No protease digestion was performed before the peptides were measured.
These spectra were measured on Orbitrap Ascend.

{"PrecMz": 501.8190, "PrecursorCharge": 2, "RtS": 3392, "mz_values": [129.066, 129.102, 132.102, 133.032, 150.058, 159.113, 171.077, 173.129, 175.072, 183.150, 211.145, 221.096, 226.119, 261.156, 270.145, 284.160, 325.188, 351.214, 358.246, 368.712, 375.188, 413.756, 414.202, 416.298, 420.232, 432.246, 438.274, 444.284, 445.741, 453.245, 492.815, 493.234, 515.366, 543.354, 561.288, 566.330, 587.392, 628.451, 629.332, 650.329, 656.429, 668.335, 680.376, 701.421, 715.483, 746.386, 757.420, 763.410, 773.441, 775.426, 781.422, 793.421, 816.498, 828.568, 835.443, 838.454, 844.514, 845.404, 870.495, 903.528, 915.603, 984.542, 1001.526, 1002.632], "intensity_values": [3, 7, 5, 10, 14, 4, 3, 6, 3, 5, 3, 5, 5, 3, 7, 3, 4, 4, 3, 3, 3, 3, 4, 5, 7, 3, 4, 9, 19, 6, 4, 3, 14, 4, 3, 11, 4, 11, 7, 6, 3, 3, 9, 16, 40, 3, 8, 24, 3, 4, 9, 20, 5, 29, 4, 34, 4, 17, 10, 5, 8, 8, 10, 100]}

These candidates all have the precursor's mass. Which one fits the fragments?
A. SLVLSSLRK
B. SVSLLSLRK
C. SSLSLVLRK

C; SSLSLVLRK.

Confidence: almost certain, 99%
Fragment matches: [(129.102, "y1-H2O"), (175.072, "b2"), (270.145, "b3-H2O"), (358.246, "y6^2"), (375.188, "b4"), (416.298, "y3"), (492.815, "prec-H2O^2"), (515.366, "y4"), (628.451, "y5"), (715.483, "y6"), (828.568, "y7"), (915.603, "y8"), (1002.632, "prec")]